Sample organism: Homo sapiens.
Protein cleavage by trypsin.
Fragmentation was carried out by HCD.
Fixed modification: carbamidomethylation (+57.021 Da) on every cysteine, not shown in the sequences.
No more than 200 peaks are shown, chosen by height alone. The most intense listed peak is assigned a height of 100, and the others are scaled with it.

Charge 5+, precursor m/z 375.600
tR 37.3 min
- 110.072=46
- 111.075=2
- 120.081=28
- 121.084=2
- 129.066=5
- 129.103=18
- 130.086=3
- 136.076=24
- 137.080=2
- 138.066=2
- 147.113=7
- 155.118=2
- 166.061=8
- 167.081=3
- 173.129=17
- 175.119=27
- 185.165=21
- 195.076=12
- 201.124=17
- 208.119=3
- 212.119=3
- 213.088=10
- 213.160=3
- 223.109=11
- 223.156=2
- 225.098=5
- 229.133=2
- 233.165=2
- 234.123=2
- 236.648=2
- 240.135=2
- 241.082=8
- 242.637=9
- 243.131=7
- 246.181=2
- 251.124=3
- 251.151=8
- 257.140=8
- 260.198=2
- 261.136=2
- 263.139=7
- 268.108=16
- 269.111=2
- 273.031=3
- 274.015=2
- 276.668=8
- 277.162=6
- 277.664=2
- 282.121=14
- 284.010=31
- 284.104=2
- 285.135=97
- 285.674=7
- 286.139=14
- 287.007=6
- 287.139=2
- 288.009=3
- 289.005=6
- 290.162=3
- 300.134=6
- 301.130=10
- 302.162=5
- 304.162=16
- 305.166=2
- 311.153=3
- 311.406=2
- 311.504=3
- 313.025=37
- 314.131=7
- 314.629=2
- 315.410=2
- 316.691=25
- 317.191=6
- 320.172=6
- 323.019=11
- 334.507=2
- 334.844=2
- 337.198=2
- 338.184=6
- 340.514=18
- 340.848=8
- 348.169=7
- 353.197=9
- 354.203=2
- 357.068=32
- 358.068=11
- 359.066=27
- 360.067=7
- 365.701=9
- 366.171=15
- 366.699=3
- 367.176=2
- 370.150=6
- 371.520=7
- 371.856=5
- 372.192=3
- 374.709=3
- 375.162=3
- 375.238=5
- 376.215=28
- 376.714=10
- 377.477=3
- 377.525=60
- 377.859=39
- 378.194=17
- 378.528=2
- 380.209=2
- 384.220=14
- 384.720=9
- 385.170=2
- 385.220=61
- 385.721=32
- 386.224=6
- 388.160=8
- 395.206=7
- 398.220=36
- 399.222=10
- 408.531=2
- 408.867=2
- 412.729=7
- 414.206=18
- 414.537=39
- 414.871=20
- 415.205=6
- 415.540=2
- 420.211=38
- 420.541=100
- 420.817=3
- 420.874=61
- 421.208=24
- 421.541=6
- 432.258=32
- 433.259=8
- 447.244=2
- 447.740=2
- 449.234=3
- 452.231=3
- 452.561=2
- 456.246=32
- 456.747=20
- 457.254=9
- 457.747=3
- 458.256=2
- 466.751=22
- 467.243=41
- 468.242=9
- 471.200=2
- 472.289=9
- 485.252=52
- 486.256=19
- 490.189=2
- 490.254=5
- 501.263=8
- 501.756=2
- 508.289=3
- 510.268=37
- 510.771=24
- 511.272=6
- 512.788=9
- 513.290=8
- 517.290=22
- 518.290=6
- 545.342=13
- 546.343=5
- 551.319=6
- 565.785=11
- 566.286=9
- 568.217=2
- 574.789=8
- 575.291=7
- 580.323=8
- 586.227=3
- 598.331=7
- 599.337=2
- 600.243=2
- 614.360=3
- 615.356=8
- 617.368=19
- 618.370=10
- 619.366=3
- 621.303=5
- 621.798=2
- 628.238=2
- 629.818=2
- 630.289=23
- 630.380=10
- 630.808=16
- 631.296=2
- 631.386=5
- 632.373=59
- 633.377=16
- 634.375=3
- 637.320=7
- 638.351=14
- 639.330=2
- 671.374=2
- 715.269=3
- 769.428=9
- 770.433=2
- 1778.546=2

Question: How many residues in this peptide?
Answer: Residues: 15.

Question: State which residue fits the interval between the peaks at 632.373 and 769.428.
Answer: Taking the difference yields 137.055, in agreement with histidine (H), residue mass 137.059.

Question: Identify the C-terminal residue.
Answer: R (arginine).

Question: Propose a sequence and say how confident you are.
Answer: FHISLQESYHSLKER
P(correct): 99%

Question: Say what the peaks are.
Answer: 285.14 b2 | 385.22 y6(2+) | 632.37 y5 | 485.25 b4 | 110.07 H immonium | 467.24 b4-H2O | 510.27 y8(2+) | 398.22 b3 | 432.26 y3 | 385.72 y6(2+) iso1 | 120.08 F immonium | 175.12 y1 | 316.69 y5(2+) | 136.08 Y immonium | 510.77 y8(2+) iso1 | 466.75 y7(2+) | 486.26 b4 iso1 | 340.51 y8(3+) | 173.13 int(IS-CO) | 201.12 int(IS) | 304.16 y2 | 633.38 y5 iso1 | 286.14 b2 iso1 | 545.34 y4 | 565.79 y9-H2O(2+) | 399.22 b3 iso1 | 301.13 int(YH) | 457.25 a4 | 769.43 y6 | 566.29 y9-H2O(2+) iso1 | 257.14 a2 | 251.15 int(HI) | 501.26 y8-H2O(2+) | 574.79 y9(2+) | 340.85 y8(3+) iso1 | 580.32 b5-H2O | 388.16 int(SYH) | 433.26 y3 iso1 | 575.29 y9(2+) iso1 | 598.33 b5 | 243.13 b4(2+) | 317.19 y5(2+) iso1 | 370.15 int(SYH-H2O) | 338.18 int(HIS) | 320.17 int(HIS-H2O) | 511.27 y8(2+) iso2 | 386.22 y6(2+) iso2 | 546.34 y4 iso1 | 225.10 int(HS) | 634.38 y5 iso2 | 614.36 y5-H2O | 208.12 y3-NH3(2+) | 311.50 y7(3+) | 501.76 y8-NH3(2+) | 599.34 b5 iso1 | 458.26 a4 iso1 | 770.43 y6 iso1 | 223.16 int(HI-CO) | 629.82 y10-H2O(2+) | 111.08 H immonium iso1 | 380.21 b3-H2O | 137.08 Y immonium iso1 | 287.14 b2 iso2 | 121.08 F immonium iso1 | 305.17 y2 iso1 | 234.12 b4-H2O(2+)

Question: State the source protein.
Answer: Testis-specific protein TEX28 (TEX28, O15482), residues 215 to 229.

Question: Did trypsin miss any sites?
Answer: 1, namely after K13.

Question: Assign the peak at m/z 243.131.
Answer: Assignment for m/z 243.131: b4(2+), i.e. the first 4 residues (FHIS), charge 2+.

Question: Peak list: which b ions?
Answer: b2, b3, b4 and b5.